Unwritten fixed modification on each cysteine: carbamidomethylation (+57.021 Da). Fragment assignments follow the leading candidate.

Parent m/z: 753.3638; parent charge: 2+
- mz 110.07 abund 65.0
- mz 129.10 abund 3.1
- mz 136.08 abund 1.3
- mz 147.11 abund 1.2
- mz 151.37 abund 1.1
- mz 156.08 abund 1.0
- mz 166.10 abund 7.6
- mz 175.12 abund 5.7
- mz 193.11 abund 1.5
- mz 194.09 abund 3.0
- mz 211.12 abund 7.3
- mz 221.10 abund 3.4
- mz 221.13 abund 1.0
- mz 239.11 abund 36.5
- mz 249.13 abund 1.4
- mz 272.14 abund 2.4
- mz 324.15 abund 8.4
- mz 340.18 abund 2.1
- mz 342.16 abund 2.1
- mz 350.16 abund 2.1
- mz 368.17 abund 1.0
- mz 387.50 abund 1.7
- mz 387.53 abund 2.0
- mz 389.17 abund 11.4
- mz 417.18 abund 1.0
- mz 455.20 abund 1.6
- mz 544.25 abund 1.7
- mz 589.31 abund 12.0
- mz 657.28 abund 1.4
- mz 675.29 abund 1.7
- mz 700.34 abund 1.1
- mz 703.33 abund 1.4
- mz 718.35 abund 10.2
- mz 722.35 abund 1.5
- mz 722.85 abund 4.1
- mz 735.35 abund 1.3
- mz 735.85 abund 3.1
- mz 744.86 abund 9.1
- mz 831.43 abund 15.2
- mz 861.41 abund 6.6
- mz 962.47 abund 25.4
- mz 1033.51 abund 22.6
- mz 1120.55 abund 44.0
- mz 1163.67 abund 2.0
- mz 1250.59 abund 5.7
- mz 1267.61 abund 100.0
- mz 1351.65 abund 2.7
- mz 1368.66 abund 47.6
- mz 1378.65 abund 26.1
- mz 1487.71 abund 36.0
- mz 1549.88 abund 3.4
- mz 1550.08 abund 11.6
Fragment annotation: y1+ +R 175.12; y5+ 589.31; y6+ +E 718.35; y7+ +L 831.43; y8+ +M 962.47; y9+ +A 1033.51; y10+ +S 1120.55; y11+ +F 1267.61; y12+ +T 1368.66; b2+ +HT 239.11; b5+ +FSA 544.25; b6+ +M 675.29; y2-NH3+ 272.14; y6-H2O+ 700.34; y11-NH3+ 1250.59; b2-H2O+ 221.10; b3-H2O+ 368.17; b4-H2O+ 455.20; b6-H2O+ 657.28; a2+ 211.12; int(TF-CO) 221.13; int(TF) 249.13; imm. H 110.07
Best match: HTFSAMLENSVNR
Match probability: 0.99
Formula: C63H100N20O21S | Share of listed intensity explained: 72% | Bonds covered: 9 of 12 | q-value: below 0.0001 | Protein match: AMP-binding enzyme (FUT82_16200, A0A0B7GZZ9) | Residues: 10-22 | Stretches of unproven order: N9-N12

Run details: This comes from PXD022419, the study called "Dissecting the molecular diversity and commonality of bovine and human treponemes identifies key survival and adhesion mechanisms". Sample conditions: organism: Treponema phagedenis; material: cell pellet. Peptides were generated by digestion with trypsin. The mass spectrometer used for acquisition was Q Exactive.